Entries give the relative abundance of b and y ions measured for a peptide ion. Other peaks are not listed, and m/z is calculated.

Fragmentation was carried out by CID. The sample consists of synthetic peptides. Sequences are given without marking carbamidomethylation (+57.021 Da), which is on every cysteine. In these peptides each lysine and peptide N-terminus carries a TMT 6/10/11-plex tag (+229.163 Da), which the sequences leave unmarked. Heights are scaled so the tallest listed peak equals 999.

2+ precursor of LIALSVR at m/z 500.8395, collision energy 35
175.119 500 y1
274.187 60 y2
343.254 609 b1
361.219 70 y3
456.338 410 b2
474.303 100 y4
527.375 509 b3
545.341 440 y5
640.460 679 b4
658.425 999 y6
727.492 819 b5
826.560 200 b6

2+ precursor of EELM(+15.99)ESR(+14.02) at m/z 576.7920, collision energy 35
189.135 60 y1
276.167 999 y2
359.213 90 b1
405.209 30 y3
488.255 200 b2
552.245 60 y4
601.339 140 b3
665.329 100 y5
748.375 80 b4
794.371 60 y6
877.417 789 b5
964.449 110 b6

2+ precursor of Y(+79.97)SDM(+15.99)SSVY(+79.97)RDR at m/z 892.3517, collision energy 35
290.146 20 y2
446.247 10 y3
473.200 80 b1
560.232 40 b2
656.255 10 y10++
675.259 999 b3
689.277 60 y4
747.782 70 b9++
788.345 60 y5
805.296 60 b10++
822.294 789 b4
875.377 250 y6
909.326 20 b5
962.409 50 y7
996.358 20 b6
1095.427 10 b7
1109.445 490 y8
1224.471 20 y9
1311.504 70 y10
1338.456 30 b8
1494.557 50 b9
1609.584 360 b10